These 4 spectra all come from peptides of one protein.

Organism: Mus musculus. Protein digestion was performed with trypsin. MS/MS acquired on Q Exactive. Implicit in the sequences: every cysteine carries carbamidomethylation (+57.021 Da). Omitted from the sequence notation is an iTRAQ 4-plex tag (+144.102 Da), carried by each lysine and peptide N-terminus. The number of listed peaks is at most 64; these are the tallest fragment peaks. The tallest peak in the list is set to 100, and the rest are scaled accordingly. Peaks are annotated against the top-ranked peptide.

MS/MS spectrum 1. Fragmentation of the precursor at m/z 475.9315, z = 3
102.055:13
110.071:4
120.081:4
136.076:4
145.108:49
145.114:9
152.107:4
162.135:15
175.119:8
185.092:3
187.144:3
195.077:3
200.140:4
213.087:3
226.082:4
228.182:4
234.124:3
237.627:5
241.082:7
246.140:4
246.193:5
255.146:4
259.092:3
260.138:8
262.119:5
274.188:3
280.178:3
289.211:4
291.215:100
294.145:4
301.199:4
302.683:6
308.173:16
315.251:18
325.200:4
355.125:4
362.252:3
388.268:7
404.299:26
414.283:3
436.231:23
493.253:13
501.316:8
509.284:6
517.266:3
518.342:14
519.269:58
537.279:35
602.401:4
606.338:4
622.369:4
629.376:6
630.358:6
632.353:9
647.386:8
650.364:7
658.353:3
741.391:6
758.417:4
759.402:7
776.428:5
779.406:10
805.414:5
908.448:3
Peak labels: imm. E 102.055 | imm. Y 136.076 | tag ion 145.108 | internal-EE-H2O 241.082 | internal-EE 259.092 | y1-NH3+ 274.188 | a1+ 280.178 | y1+ 291.215 | b1+ 308.173 | y2+ 404.299 | b2+ 436.231 | y3-NH3+ 501.316 | a3+ 509.284 | y3+ 518.342 | b3-H2O+ 519.269 | b3+ 537.279 | a4+ 622.369 | y4-H2O+ 629.376 | y4-NH3+ 630.358 | b4-H2O+ 632.353 | y4+ 647.386 | b4+ 650.364 | y5-H2O+ 758.417 | y5-NH3+ 759.402 | y5+ 776.428 | b5+ 779.406 | b6+ 908.448
Match: YQTIEENIK (confidence 99%)

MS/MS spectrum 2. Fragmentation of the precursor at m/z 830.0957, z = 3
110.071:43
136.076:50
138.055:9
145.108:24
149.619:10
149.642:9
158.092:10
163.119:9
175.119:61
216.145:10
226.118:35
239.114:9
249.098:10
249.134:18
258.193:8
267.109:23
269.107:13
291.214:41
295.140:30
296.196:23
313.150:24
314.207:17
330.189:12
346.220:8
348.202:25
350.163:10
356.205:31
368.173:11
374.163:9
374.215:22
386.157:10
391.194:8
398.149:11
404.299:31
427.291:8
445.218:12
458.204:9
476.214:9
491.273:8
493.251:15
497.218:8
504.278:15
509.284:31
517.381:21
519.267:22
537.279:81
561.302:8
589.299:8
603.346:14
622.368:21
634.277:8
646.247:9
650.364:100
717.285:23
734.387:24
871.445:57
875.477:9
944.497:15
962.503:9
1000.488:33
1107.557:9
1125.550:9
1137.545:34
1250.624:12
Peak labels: imm. H 110.071 | imm. Y 136.076 | tag ion 145.108 | y1-NH3+ 158.092 | y1+ 175.119 | b1+ 216.145 | internal-PQ 226.118 | internal-HE-CO 239.114 | internal-HE-H2O 249.098 | internal-HE 267.109 | internal-HM 269.107 | internal-PQS-H2O 295.140 | internal-VIT-H2O 296.196 | internal-PQS 313.150 | internal-VIT 314.207 | a3+ 346.220 | b3-H2O+ 356.205 | internal-HMV 368.173 | y3-NH3+ 374.163 | b3+ 374.215 | y3+ 391.194 | internal-EHM 398.149 | internal-PQSY 476.214 | internal-EHMV 497.218 | y4+ 504.278 | a4+ 509.284 | b4-H2O+ 519.267 | b4+ 537.279 | internal-PQSYL 589.299 | y5+ 603.346 | a5+ 622.368 | b5+ 650.364 | y6+ 734.387 | y7+ 871.445 | b7+ 875.477 | b8-H2O+ 944.497 | b8+ 962.503 | y8+ 1000.488 | b9-H2O+ 1107.557 | y9+ 1137.545 | y10+ 1250.624
Match: AGTYLPQSYLIHEHMVITDR (confidence 99%)

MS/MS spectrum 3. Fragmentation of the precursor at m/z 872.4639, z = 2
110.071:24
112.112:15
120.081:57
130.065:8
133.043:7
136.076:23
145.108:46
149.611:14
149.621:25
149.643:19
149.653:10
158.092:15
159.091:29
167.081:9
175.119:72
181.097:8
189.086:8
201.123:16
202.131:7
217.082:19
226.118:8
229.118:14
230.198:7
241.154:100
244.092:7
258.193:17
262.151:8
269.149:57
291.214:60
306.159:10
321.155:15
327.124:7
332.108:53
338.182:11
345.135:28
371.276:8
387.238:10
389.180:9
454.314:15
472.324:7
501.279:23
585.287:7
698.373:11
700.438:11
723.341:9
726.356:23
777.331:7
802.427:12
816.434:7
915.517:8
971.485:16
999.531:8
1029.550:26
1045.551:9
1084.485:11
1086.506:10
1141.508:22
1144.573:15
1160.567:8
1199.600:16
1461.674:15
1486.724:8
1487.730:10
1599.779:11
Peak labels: imm. F 120.081 | imm. Y 136.076 | tag ion 145.108 | y1-NH3+ 158.092 | y1+ 175.119 | a1+ 230.198 | b1+ 258.193 | y2-NH3+ 321.155 | y2+ 338.182 | b2+ 387.238 | b3+ 501.279 | y6+ 802.427 | y7+ 915.517 | b8+ 999.531 | y8+ 1029.550 | y9+ 1144.573 | y12+ 1486.724 | y12+ 13C 1487.730
Match: IENVDNLGFFIYR (confidence 99%)

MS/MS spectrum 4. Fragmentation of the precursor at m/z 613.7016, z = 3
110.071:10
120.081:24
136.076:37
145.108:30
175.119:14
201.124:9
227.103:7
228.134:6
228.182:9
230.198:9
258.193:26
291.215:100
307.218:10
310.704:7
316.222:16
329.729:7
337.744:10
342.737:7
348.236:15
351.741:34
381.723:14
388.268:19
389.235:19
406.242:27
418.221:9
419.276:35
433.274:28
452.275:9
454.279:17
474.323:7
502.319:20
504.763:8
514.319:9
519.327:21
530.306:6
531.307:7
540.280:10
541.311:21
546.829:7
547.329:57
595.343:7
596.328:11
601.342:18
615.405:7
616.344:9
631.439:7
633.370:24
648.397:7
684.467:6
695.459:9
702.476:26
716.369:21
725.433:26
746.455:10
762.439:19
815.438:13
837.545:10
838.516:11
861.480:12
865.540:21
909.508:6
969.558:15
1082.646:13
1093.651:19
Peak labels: imm. Y 136.076 | tag ion 145.108 | internal-LN 228.134 | y1+ 291.215 | b3-H2O++ 307.218 | b3++ 316.222 | b4-H2O++ 342.737 | b4++ 351.741 | y2+ 406.242 | b5++ 433.274 | y3+ 519.327 | b7++ 547.329 | y9-NH3++ 596.328 | y4-NH3+ 616.344 | b3+ 631.439 | y4+ 633.370 | b4-H2O+ 684.467 | b4+ 702.476 | y5+ 746.455 | a5+ 837.545 | y6+ 861.480 | b5+ 865.540 | b7+ 1093.651
Match: KLTAYLDLNLDK (confidence 99%)

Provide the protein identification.
Integral membrane protein 2B (Itm2b, O89051).

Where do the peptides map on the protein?
YQTIEENIK (112-120), KLTAYLDLNLDK (152-163), AGTYLPQSYLIHEHMVITDR (189-208), IENVDNLGFFIYR (209-221).

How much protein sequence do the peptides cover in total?
Covered residues: 54/266 (20%).